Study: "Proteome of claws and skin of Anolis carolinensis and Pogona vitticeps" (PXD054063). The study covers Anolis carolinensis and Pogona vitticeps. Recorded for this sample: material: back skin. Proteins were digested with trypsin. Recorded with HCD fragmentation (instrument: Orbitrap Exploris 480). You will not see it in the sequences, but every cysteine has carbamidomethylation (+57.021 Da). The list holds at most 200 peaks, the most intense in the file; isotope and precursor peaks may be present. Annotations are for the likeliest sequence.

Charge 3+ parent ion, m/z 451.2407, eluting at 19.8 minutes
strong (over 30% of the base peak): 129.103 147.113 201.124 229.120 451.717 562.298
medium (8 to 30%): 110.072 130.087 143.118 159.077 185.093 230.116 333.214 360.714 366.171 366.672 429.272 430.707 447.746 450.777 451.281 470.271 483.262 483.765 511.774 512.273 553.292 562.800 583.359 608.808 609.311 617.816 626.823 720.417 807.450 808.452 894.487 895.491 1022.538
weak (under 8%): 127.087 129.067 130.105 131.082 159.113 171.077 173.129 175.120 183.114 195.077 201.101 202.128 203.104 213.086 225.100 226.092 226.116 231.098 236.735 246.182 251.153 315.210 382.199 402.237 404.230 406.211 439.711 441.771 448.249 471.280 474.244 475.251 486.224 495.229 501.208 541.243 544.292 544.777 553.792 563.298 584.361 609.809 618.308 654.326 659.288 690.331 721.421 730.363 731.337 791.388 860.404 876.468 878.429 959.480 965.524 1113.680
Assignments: 147.113 y1, 246.182 y2, 333.214 y3, 470.271 y4, 583.359 y5, 720.417 y6, 360.714 y6^2+, 807.450 y7, 404.230 y7^2+, 894.487 y8, 447.746 y8^2+, 965.524 y9, 483.262 y9^2+, 1022.538 y10, 511.774 y10^2+, 562.298 y11^2+, 626.823 y12^2+, 229.120 b2, 129.103 y1-H2O, 130.087 y1-NH3, 876.468 y8-H2O, 553.292 y11-H2O^2+, 617.816 y12-H2O^2+, 618.308 y12-NH3^2+, 201.124 a2, 129.067 int. GA, 131.082 int. TG-CO, 159.077 int. TG, 203.104 int. ET-CO, 213.086 int. ET-H2O, 225.100 int. SH, 230.116 int. TGA, 231.098 int. ET, 251.153 int. HL, 110.072 H immonium, 130.105 y1-H2O isotope, 202.128 a2 isotope, 448.249 y8^2+ isotope, 483.765 y9^2+ isotope, 512.273 y10^2+ isotope, 553.792 y11-H2O^2+ isotope, 562.800 y11^2+ isotope, 563.298 y11^2+ 2nd isotope, 584.361 y5 isotope, 721.421 y6 isotope, 808.452 y7 isotope, 895.491 y8 isotope
Match: VETGASSHLHSVK, 99%
Molecular formula: C57H94N18O20
Monoisotopic mass: 1350.6892 Da
Share of listed intensity explained: 68%
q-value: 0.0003
Species: Pogona vitticeps
Neutral mass: 1350.700 Da